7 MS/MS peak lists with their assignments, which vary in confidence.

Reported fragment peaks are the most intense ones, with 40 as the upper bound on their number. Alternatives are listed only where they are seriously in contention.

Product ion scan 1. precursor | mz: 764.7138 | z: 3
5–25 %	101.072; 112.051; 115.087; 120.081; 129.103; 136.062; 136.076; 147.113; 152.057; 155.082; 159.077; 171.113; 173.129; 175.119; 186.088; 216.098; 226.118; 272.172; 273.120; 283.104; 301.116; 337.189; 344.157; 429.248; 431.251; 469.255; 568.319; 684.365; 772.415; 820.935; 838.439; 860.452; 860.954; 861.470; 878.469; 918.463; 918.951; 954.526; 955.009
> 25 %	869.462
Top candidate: ASQGLPPGSRGS[+79.9663]QAGPPVPQAPR [low] / ASQGLPPGS[+79.9663]RGSQAGPPVPQAPR [low]
The fragments leave the site open.
Protein: Peroxin 8 (pex8, Q7RY73)
Neutral mass: 2291.120 Da
Assignments (top candidate): Imm-Q 101.072; internal PG 155.082; b2 159.077; internal GL 171.113; y1 175.119; internal QG 186.088; internal SQ 216.098; internal PQ 226.118; y2 272.172; internal SQG 273.120; b4 344.157; y8++ 431.251; y5 568.319; y16-H3PO4++ 772.415; y17-H3PO4++ 820.935; y18-H3PO4++ 869.462

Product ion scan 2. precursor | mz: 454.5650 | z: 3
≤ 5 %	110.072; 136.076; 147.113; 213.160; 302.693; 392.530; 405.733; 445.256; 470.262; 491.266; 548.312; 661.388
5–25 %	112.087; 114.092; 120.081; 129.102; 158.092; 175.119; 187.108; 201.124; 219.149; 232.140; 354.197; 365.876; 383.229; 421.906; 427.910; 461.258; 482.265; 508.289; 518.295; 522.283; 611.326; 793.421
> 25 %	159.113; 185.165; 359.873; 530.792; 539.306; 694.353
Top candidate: SVPGRRPS[+79.9663]VNGR [high]
Protein: Translation initiation factor eIF2B subunit delta (NCU01468, Q7RXW3)
Neutral mass: 1360.673 Da
Order not shown by the fragments: S1-V2, P3-S8, V9-N10
Assignments: Imm-R-NH3 112.087; y1-NH3 158.092; a2 159.113; y1 175.119; b2 187.108; y2 232.140; y10+++ 392.530; precursor-H3PO4+++ 421.906; y4 445.256; y10-H3PO4++ 539.306; y6-H3PO4 611.326

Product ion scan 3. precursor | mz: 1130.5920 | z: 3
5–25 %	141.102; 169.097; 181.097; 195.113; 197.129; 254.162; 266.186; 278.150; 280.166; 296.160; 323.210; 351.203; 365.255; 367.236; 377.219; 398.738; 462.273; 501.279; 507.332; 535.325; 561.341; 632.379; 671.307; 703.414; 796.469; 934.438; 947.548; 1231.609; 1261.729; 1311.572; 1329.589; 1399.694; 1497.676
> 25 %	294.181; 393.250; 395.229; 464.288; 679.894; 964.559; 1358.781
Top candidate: RPSSENPPS[+79.9663]PTVPAPPVVAAPPTVPAPVVPASAR [high]
Protein: Glycosyltransferase 2-like domain-containing protein (NCU08226, Q7S3L7)
Neutral mass: 3388.754 Da
Order not shown by the fragments: R1-P2, S3-N6, P7-V12, P13-A14, P15-A20, P22-V24, P25-A26, P27-V29, P30-R34
Assignments: internal PA-CO 141.102; internal PA 169.097; internal PP 195.113; internal VP 197.129; b2 254.162; internal PPT-H2O 278.150; internal PPV 294.181; internal PPT 296.160; internal PVVA 367.236; internal PPVV 393.250; internal PTVP 395.229; y8++ 398.738; internal PAPPV 462.273; internal PPVVA 464.288; y5 501.279; internal PPVVAA 535.325; internal PAPPVV 561.341; b6 671.307; y14++ 679.894; y8 796.469; b9-H3PO4 934.438; y10 964.559; b12-H3PO4 1231.609; y13 1261.729; b12-H2O 1311.572; b12 1329.589; y14 1358.781; b14-H3PO4 1399.694; b14 1497.676

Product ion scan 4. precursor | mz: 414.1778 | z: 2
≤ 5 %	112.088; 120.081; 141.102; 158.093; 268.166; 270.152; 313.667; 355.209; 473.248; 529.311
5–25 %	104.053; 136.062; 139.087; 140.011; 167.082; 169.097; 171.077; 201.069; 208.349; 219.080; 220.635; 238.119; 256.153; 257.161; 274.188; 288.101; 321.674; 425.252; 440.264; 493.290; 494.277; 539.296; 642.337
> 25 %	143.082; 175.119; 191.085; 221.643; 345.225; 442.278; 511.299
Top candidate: SMS[+79.9663]PAVR [very high]
Protein: dynamin GTPase (NCU09808, Q7SDJ3)
Neutral mass: 826.341 Da
Order not shown by the fragments: S1-M2
Assignments: Imm-M 104.053; Imm-R-NH3 112.088; internal PA-CO 141.102; y1-NH3 158.093; internal PA 169.097; y1 175.119; a2 191.085; b2-H2O 201.069; b2 219.080; y4++ 221.643; y5-H3PO4++ 256.153; y2-NH3 257.161; internal PAV 268.166; y2 274.188; b3-H3PO4 288.101; y6-H3PO4++ 321.674; y3 345.225; y4-NH3 425.252; y4 442.278; y5-H3PO4 511.299; y6-H3PO4 642.337

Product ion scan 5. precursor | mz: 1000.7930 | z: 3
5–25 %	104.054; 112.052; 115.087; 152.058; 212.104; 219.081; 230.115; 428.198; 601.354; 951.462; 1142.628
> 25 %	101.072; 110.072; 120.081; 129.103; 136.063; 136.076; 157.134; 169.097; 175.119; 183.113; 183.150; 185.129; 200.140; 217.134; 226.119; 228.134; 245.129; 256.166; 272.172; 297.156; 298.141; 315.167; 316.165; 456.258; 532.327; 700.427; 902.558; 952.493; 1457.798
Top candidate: LAALATADHQMKPAEPEADM[+15.9949]AAQS[+79.9663]PSPR [low] / LAALATADHQM[+15.9949]KPAEPEADMAAQS[+79.9663]PSPR [very low]
The fragments leave the site open.
Neutral mass: 2999.357 Da
Assignments (top candidate): Imm-Q 101.072; Imm-M 104.054; Imm-H 110.072; a2 157.134; y1 175.119; b2 185.129; b3 256.166; y2 272.172; internal PAE 298.141; y4 456.258

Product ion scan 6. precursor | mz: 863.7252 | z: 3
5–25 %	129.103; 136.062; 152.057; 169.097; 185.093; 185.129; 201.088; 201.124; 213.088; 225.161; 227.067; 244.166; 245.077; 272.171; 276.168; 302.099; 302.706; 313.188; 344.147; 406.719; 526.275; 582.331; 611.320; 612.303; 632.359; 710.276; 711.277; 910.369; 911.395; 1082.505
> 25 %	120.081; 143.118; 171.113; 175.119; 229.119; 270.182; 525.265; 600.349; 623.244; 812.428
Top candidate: LAAS[+79.9663]PSPAAVDSGDEDTLPDSPAAVR [very low] / LAASPS[+79.9663]PAAVDSGDEDTLPDSPAAVR [very low] / LAASPSPAAVDSGDEDT[+79.9663]LPDSPAAVR [very low]
The fragments leave the site open.
Neutral mass: 2588.154 Da
Assignments (top candidate): y1 175.119; b2 185.129; internal GDE 302.099; y8++ 406.719; y6 600.349; y8 812.428

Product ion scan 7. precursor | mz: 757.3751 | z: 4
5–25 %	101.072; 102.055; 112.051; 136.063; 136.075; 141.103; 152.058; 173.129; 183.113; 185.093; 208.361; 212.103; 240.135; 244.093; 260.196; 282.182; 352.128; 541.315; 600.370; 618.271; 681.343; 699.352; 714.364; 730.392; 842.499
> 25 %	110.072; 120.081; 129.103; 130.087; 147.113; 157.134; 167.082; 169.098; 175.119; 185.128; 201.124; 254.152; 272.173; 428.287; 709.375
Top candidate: ALS[+79.9663]PQDAHADSAVQDLEVEKEIATPAIK [high]
Protein: Zn(2)-C6 fungal-type domain-containing protein (NCU06707, V5IN85)
Neutral mass: 3025.471 Da
Order not shown by the fragments: A1-L2, P4-K20, E21-I22, A23-T24, P25-A26
Assignments: Imm-Q 101.072; Imm-E 102.055; Imm-H 110.072; y1-H2O 129.103; y1-NH3 130.087; y1 147.113; a2 157.134; b2 185.128; b3-H3PO4 254.152; y2 260.196; internal PAI 282.182; b3 352.128; y4 428.287; y10-H2O++ 541.315; y6 600.370; y8 842.499

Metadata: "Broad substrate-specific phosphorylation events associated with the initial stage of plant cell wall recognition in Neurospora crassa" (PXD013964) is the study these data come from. The sample is from Neurospora crassa. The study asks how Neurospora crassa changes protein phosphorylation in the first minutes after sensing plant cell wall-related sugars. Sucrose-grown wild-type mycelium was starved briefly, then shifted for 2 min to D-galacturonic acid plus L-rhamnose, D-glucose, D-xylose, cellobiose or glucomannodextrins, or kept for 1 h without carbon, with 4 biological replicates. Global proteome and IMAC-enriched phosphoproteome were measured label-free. Digestion enzyme: trypsin. Recorded on Q Exactive.